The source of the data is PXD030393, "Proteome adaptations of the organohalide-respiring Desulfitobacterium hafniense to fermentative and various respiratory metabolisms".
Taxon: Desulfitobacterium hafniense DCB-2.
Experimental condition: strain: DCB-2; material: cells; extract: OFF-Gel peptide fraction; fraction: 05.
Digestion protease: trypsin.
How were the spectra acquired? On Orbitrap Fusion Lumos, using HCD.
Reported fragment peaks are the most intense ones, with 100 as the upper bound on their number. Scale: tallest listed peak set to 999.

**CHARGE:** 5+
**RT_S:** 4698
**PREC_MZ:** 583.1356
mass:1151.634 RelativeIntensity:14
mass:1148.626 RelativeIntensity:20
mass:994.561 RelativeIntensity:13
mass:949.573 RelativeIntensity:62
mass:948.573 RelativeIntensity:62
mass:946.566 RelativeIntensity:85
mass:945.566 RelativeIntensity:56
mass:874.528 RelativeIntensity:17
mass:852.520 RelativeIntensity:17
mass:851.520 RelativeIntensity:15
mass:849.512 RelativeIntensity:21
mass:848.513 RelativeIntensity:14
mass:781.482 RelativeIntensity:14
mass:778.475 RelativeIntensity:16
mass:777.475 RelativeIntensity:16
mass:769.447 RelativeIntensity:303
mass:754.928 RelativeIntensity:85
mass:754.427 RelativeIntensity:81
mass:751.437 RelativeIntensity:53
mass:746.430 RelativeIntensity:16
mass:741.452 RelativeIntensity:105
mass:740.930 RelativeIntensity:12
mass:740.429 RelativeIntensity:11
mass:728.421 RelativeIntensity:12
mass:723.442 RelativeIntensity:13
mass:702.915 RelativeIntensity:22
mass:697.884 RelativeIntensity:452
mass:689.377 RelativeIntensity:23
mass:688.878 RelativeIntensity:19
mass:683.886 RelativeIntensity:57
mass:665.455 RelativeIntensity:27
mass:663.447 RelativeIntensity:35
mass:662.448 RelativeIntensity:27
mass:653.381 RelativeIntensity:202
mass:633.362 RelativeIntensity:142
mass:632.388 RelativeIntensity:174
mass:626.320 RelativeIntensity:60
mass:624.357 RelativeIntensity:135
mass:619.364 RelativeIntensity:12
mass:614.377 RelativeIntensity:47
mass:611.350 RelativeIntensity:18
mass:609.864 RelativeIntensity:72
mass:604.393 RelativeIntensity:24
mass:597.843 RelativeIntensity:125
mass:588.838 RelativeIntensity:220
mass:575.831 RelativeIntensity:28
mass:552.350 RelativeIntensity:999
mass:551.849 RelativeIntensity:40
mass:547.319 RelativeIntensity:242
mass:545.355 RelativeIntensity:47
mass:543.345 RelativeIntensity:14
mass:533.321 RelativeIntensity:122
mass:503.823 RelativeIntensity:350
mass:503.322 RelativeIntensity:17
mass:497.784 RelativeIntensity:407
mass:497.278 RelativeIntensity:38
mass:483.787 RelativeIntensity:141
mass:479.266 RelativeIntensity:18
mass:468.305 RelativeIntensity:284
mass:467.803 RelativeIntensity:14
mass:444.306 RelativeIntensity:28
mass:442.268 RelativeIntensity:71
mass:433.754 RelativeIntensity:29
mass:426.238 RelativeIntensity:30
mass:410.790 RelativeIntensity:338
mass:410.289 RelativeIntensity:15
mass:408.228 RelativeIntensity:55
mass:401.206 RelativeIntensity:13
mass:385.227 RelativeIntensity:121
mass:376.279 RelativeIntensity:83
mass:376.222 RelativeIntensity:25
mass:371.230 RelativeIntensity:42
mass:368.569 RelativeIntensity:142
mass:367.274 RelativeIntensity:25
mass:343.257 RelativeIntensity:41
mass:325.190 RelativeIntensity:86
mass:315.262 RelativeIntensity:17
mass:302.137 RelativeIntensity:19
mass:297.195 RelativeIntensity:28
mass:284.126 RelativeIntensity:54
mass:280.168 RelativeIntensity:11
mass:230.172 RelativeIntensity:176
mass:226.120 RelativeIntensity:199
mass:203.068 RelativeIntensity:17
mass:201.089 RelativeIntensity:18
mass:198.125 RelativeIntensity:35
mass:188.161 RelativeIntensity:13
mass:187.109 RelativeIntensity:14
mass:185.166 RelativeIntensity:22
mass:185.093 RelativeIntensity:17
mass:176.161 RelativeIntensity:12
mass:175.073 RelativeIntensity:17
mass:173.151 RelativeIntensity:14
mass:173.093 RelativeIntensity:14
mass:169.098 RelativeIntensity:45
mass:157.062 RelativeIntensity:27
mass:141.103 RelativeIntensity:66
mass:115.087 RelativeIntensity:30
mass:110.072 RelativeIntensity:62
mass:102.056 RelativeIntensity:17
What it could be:
  [TMT6plex]-LTTSHPQVTAELVSDPADSK[TMT6plex]K[TMT6plex], probability 99%
Modifications: a TMT 6/10/11-plex tag on the N-terminus, a TMT 6/10/11-plex tag on K20 and a TMT 6/10/11-plex tag on K21 | Calculated mass: 2910.6271 Da | Intensity explained: 82%
Peak identities:
102.056: imm E
110.072: imm H
141.103: internal PA-CO
169.098: internal PA
173.093: internal TA
175.073: internal SD-CO
187.109: internal VS
198.125: internal PQ-CO
201.089: internal AE
203.068: internal SD
226.120: internal PQ
230.172: intact tag
284.126: internal DPA
302.137: internal TAE
315.262: a1
325.190: internal PQV
343.257: b1
367.274: y2²⁺
368.569: y6³⁺
376.222: b5-H2O²⁺
376.279: y1
385.227: b5²⁺
401.206: internal VTAE
410.790: y3²⁺
426.238: internal PQVT
433.754: b6²⁺
444.306: b2
468.305: y4²⁺
497.278: internal PQVTA
497.784: b7²⁺
503.823: y5²⁺
543.345: y6-H2O²⁺
545.355: b3
547.319: b8²⁺
552.350: y6²⁺
588.838: b9-H2O²⁺
597.843: b9²⁺
604.393: a4
609.864: y7²⁺
614.377: b4-H2O
624.357: b10-H2O²⁺
626.320: internal PQVTAE
632.388: b4
633.362: b10²⁺
653.381: y8²⁺
688.878: b11-H2O²⁺
689.377: b11-NH3²⁺
697.884: b11²⁺
702.915: y9²⁺
728.421: internal PADSK[TMT6plex]
741.452: a5
751.437: b5-H2O
754.427: b12²⁺
754.928: b12²⁺ iso1
769.447: b5
994.561: b7